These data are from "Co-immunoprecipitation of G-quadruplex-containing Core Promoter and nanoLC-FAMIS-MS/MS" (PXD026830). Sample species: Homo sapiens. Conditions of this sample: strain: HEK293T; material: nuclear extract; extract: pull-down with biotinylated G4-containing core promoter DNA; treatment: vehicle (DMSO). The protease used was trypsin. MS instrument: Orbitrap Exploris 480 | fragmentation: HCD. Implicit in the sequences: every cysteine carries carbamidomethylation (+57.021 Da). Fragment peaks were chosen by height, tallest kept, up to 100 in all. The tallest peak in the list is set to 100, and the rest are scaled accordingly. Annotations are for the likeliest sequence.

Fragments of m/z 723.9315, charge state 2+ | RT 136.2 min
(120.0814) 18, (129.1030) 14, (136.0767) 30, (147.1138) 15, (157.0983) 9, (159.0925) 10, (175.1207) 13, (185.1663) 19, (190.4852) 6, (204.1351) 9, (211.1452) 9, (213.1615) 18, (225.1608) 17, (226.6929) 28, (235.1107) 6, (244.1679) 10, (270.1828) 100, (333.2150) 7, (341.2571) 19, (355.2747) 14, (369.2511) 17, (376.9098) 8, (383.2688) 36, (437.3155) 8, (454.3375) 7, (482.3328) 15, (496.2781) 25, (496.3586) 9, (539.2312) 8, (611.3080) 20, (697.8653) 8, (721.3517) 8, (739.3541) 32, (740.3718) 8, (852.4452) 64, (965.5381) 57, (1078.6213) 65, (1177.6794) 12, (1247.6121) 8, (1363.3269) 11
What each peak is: 129.1030: a2, 136.0767: imm Y, 147.1138: y1, 157.0983: b2, 185.1663: int(LV-CO), 213.1615: int(LV), 270.1828: b3, 333.2150: y3, 341.2571: a4, 369.2511: b4, 383.2688: int(GLVL), 454.3375: a5, 482.3328: b5, 496.2781: y4, 611.3080: y5, 721.3517: y6-H2O, 852.4452: y7, 965.5381: y8, 1078.6213: y9, 1177.6794: y10
Candidate peptides:
1) VGLVLLLQDYSVK | 99%
Chemical formula: C68H115N15O19; Theoretical neutral mass: 1445.8494 Da; Error: -0.6 ppm; Intensity explained: 70%; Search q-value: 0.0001; Species: Homo sapiens; Measured neutral mass: 1445.848 Da